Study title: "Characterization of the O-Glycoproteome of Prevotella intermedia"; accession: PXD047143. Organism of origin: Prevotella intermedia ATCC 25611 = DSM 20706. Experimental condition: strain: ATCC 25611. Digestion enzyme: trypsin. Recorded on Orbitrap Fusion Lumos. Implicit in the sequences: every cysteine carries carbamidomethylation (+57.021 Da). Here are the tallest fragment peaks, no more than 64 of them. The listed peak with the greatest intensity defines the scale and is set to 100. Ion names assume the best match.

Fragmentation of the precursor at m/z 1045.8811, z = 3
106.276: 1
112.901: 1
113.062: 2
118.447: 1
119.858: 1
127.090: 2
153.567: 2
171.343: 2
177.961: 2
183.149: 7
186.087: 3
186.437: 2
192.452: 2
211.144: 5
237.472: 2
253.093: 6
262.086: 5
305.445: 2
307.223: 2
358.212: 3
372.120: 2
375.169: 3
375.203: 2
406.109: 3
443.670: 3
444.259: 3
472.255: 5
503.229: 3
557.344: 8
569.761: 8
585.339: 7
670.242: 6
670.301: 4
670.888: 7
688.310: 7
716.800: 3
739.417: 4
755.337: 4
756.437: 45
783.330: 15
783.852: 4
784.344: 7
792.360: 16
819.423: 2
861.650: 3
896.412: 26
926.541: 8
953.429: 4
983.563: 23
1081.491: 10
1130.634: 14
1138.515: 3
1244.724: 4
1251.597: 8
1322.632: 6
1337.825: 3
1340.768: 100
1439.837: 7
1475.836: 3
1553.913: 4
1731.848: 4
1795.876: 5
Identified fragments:
y8+: 756.437
y10+ +GI: 926.541
y11+ +G: 983.563
y12+ +F: 1130.634
y14+ +PL: 1340.768
y14++: 670.888
y15+ +V: 1439.837
b2+ +HD: 253.093
b6+: 670.242
b7+ +L: 783.330
b8+ +I: 896.412
b9+ +G: 953.429
b10+ +Q: 1081.491
b11+ +G: 1138.515
b11++: 569.761
b12+ +L: 1251.597
b13+ +A: 1322.632
b15++ +NM(ox): 792.360
b17+ +LV: 1795.876
y8-NH3+: 739.417
b15-NH3++: 783.852
a7+: 755.337
internal PL-CO: 183.149
internal GQ: 186.087
internal PL: 211.144
internal NM(ox): 262.086
internal PLF: 358.212
internal NM(ox)L: 375.169
internal LFGG: 375.203
internal PLFGG: 472.255
internal PLFGGI: 585.339
Ranking: {"HDSNSELIGQGLANM(ox)LVPLFGGIPATGAIAR": "almost certain, 99%"}
Modifications: oxidation on M15
Chemical formula: C137H223N39O43S
Calculated monoisotopic mass: 3134.6183 Da
Precursor error: +1.0 ppm
Matched intensity: 80%
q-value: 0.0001
Measured neutral mass: 3134.621 Da